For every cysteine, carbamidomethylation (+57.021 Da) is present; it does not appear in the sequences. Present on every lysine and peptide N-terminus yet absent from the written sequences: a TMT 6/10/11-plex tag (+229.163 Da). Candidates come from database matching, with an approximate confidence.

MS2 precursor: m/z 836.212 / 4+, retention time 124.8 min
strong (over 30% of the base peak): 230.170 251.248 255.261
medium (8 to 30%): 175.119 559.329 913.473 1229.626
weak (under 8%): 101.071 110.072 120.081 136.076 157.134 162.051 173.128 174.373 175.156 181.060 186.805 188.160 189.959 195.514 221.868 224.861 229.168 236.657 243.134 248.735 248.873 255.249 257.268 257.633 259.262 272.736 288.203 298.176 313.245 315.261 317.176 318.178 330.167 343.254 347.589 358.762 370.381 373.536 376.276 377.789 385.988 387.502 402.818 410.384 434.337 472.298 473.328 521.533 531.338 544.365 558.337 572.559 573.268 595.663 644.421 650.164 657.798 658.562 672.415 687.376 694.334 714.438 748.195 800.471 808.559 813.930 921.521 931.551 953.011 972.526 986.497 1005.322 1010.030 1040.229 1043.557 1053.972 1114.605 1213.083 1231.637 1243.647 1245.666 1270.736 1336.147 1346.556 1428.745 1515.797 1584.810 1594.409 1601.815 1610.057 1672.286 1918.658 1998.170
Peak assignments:
- 101.071: Imm-Q
- 175.119: y(1)
- 230.170: intact tag
- 288.203: y(2)
- 315.261: a(1)
- 330.167: int ESL
- 343.254: b(1)
- 472.298: b(2)
- 531.338: a(3)
- 558.337: y(5)
- 559.329: b(3)
- 644.421: a(4)
- 672.415: b(4)
- 687.376: y(6)
- 714.438: int DKLQ
- 800.471: b(5)
- 913.473: y(8)
- 1043.557: b(7)
- 1114.605: b(8)
- 1229.626: b(9)
- 1270.736: y(9)
Proposed sequence: LESLQNEADKLQDEKPEEAQAIR 99%
Monoisotopic mass: 3340.8083 Da | Explained intensity: 30% | Bond coverage: 14 of 22 | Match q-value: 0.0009 | From protein: Spectrin beta chain (MGAL_10B079156, A0A8B6DFL6) | Precursor neutral mass: 3340.819 Da

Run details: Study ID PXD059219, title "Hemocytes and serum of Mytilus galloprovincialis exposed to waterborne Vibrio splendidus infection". Sample species: Mytilus galloprovincialis. Experimental condition: run type: fraction series; material: hemocytes; tmt mix: 5 control and 5 Vibrio splendidus infected pools; fraction: high pH fraction 4. Protease used: trypsin. The peptides were measured on LTQ Orbitrap Elite.